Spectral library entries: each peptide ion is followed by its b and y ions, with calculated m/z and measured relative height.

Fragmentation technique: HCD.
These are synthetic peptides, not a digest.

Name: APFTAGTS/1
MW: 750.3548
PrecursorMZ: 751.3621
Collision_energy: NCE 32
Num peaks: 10
169.097 56 b2
207.098 9 y2
264.119 9 y3
316.166 52 b3
417.213 100 b4
436.204 21 y5
488.250 40 b5
545.272 19 b6
646.320 15 b7
680.325 24 y7

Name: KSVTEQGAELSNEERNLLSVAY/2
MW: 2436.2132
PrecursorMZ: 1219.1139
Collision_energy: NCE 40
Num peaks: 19
182.081 62 y1
216.134 62 b2
253.118 68 y2
315.203 97 b3
416.250 50 b4
545.293 82 b5
673.352 47 b6
801.410 38 b8
886.924 35 b16^2+
930.453 38 b9
935.531 100 y8
943.466 18 b17^2+
1000.008 18 b18^2+
1043.537 29 b10
1064.573 82 y9
1193.616 24 y10
1307.659 32 y11
1394.691 50 y12
1507.775 24 y13

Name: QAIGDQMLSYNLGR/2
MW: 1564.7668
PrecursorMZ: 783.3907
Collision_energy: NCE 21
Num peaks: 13
232.140 62 y2
313.187 8 b3
345.224 23 y3
459.267 38 y4
622.331 46 y5
683.843 31 y12^2+
709.363 100 y6
822.447 46 y7
857.419 8 b8
953.487 15 y8
1081.546 8 y9
1253.594 15 y11
1334.641 15 b12

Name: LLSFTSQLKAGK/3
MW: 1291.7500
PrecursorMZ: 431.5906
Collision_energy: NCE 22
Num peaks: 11
227.175 14 b2
275.171 2 y3
314.207 1 b3
403.266 1 y4
416.748 7 y8^2+
490.282 7 y9^2+
516.350 1 y5
533.798 100 y10^2+
590.340 16 y11^2+
731.441 3 y7
832.489 6 y8

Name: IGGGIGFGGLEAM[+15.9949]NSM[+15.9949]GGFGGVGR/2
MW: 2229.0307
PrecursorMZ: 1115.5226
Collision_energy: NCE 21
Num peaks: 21
175.119 25 y1
232.140 100 y2
285.156 25 b4
398.240 25 b5
445.252 75 y5
602.330 50 b7
706.363 50 y8
829.457 50 b10
916.906 100 y19^2+
940.431 50 y10
958.499 50 b11
1001.959 25 y21^2+
1029.536 25 b12
1030.470 75 y22^2+
1054.474 50 y11
1058.981 25 y23^2+
1201.509 50 y12
1272.546 75 y13
1401.589 50 y14
1628.716 50 y17
1832.805 25 y19

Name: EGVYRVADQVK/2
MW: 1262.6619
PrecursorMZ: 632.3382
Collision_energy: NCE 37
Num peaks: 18
147.113 43 y1
187.071 10 b2
246.181 15 y2
286.140 6 b3
374.240 2 y3
489.267 2 y4
509.751 1 b9^2+
560.304 1 y5
567.817 1 y10^2+
605.304 17 b5
659.372 2 y6
704.373 5 b6
775.410 4 b7
890.437 100 b8
978.537 6 y8
1018.495 43 b9
1117.564 7 b10
1134.627 3 y10

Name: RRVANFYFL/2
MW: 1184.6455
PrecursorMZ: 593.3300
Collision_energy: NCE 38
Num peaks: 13
132.102 19 y1
242.161 4 b4^2+
279.170 61 y2
299.183 67 b5^2+
313.210 5 b2
372.717 92 b6^2+
454.248 100 b7^2+
483.315 7 b4
527.783 28 b8^2+
597.358 20 b5
744.426 39 b6
873.451 7 y7
907.490 27 b7

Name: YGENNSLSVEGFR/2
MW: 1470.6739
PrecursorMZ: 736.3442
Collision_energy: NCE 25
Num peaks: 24
175.119 9 y1
221.092 15 b2
322.187 4 y2
350.135 15 b3
379.209 32 y3
464.178 11 b4
508.251 41 y4
561.781 3 y10^2+
578.221 11 b5
607.320 26 y5
626.302 7 y11^2+
654.813 7 y12^2+
665.253 6 b6
694.352 100 y6
778.337 6 b7
807.436 51 y7
865.369 2 b8
894.468 46 y8
964.437 2 b9
1008.511 26 y9
1093.480 3 b10
1122.554 27 y10
1251.596 4 y11
1308.618 8 y12